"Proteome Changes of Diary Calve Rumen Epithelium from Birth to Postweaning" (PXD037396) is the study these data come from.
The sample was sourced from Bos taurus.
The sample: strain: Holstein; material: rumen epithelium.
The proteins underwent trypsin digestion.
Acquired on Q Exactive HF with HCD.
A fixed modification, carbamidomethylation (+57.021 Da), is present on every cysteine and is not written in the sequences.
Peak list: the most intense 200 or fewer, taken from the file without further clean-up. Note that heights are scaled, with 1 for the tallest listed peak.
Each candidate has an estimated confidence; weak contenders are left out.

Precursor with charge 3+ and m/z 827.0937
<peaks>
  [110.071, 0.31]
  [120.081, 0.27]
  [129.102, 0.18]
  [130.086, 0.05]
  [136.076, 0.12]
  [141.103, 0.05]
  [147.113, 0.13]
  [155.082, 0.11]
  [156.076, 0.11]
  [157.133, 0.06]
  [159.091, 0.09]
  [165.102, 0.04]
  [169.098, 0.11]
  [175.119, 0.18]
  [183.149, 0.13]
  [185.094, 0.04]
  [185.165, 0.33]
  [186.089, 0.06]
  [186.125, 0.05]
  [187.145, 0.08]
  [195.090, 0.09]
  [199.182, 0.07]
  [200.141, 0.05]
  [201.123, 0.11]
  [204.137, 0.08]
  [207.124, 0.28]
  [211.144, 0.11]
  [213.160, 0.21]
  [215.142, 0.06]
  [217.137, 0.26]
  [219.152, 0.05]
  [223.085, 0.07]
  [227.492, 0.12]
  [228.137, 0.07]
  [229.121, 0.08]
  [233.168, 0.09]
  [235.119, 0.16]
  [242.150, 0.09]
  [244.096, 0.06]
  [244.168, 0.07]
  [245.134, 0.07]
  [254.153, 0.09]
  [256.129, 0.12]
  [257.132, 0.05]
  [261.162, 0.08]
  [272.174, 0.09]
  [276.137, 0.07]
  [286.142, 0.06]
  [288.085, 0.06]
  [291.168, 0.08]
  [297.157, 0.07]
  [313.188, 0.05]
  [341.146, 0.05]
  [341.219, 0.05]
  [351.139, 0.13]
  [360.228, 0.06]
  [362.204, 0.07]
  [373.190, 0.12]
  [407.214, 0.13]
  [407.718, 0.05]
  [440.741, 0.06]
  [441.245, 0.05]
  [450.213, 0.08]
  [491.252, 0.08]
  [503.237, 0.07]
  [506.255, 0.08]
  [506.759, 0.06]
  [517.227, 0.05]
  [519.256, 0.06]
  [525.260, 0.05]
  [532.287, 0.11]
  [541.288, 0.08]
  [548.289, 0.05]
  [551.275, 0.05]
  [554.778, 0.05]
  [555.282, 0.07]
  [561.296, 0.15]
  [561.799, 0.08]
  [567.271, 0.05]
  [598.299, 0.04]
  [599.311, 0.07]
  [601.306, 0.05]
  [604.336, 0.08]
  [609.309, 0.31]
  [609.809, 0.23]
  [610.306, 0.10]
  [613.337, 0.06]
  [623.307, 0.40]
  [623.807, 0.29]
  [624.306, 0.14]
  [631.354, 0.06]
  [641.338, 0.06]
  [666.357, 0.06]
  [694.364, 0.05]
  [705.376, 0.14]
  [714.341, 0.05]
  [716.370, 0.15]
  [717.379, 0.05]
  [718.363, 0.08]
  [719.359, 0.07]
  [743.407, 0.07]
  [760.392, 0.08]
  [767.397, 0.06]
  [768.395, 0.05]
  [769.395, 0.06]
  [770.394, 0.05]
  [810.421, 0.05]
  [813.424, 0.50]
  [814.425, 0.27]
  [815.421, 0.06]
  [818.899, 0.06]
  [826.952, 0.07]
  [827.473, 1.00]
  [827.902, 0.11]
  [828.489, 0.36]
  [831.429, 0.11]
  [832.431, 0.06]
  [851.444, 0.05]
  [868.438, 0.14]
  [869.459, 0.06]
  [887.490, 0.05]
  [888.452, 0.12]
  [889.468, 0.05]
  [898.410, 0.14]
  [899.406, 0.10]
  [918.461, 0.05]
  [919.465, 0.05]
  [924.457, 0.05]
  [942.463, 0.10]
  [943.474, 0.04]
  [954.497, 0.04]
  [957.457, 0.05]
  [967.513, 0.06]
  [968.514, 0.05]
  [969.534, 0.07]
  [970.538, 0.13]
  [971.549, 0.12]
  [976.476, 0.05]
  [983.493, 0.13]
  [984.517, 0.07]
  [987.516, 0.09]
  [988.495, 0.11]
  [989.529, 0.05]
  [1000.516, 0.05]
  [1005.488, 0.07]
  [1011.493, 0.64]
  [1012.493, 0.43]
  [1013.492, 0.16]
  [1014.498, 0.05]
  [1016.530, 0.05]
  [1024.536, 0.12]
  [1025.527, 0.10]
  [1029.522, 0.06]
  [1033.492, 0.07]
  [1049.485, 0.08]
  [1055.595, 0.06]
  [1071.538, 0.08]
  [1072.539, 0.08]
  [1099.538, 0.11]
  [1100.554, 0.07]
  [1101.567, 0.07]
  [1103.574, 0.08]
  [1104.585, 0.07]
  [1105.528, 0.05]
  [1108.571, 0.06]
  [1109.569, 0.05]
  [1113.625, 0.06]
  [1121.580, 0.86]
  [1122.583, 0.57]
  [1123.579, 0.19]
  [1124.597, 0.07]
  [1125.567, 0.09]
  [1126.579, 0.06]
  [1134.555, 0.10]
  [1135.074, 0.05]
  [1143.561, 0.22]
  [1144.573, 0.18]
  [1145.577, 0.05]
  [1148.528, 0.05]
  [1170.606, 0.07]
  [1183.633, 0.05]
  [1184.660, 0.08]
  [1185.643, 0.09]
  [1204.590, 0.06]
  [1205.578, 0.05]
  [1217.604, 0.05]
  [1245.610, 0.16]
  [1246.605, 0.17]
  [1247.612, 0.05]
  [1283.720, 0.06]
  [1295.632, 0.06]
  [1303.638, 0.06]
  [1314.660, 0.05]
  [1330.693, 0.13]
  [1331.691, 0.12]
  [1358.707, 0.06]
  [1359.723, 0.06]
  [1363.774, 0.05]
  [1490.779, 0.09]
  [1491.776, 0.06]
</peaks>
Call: LVFQQEMLPHIPGVYTLEASGK + a sodium ion in place of a proton (+21.982 Da) (site open)
Probability correct: 90%
Protein: Alpha-2-macroglobulin like 1 (A2ML1, F1MB32)
Measured neutral mass: 2478.259 Da
Assignments:
ion	m/z
Imm-H	110.071
Imm-F	120.081
y1-H2O	129.102
y1-NH3	130.086
Imm-Y	136.076
y1	147.113
a2	185.165
y2-H2O	186.125
y2	204.137
b2	213.160
int(PGV)	254.153
y3	291.168
b3	360.228
y4	362.204
y5	491.252
y11²⁺	561.296
y11²⁺ 13C	561.799
b5-NH3	599.311
y6	604.336
b10²⁺	623.307
b10²⁺ 13C	623.807
b10²⁺ 13C2	624.306
y7	705.376
y8	868.438
b7	898.410
b7 13C	899.406
y9	967.513
y9 13C	968.514
b8	1011.493
b8 13C	1012.493
b8 13C2	1013.492
b8 13C3	1014.498
y10	1024.536
y11-H2O	1103.574
y11-H2O 13C	1104.585
y11	1121.580
y11 13C	1122.583
y11 13C2	1123.579
y20-NH3²⁺	1125.567
a10	1217.604
b10	1245.610
b10 13C	1246.605
b10 13C2	1247.612
a11	1330.693
a11 13C	1331.691
b11	1358.707